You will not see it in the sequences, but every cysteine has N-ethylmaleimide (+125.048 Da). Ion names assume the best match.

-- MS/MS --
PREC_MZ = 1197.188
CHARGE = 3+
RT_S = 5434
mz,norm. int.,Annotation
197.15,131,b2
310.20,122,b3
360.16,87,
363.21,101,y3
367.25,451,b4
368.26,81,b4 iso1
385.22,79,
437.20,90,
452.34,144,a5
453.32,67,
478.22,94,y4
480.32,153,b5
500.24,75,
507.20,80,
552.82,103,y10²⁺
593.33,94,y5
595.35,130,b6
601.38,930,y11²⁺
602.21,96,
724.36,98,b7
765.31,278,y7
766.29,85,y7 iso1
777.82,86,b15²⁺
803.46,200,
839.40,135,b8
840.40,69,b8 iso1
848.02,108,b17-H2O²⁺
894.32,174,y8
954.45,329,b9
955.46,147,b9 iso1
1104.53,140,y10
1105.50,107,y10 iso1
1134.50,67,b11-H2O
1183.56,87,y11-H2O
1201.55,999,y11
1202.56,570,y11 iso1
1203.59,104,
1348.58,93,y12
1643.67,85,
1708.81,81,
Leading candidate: [Delta:H(2)C(2)]-LGLGIDEDDPTADDTSAAVTEEM[Oxidation]PPLEGDDDTSR [90%]
Modified residues: an acetaldehyde adduct on the N-terminus and oxidation on M23 | Theoretical neutral mass: 3588.5421 Da | Explained intensity: 85% | Protein match: Heat shock protein HSP 90-alpha (HSP90AA1, P07900) | Taxon: Homo sapiens | Precursor neutral mass: 3588.542 Da | Residues whose order the peaks leave open: L1-G2, P10-T15, S16-E22, P25-L26, G28-D29, T32-R34

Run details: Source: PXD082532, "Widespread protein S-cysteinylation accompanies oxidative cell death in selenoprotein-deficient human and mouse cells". The study's record names Homo sapiens and Mus musculus. Sample details: extract: in-gel tryptic digest. Peptides were generated by digestion with trypsin. Instrument: Orbitrap Fusion Lumos, HCD. MS2 resolution: low (0.5 m/z tolerance).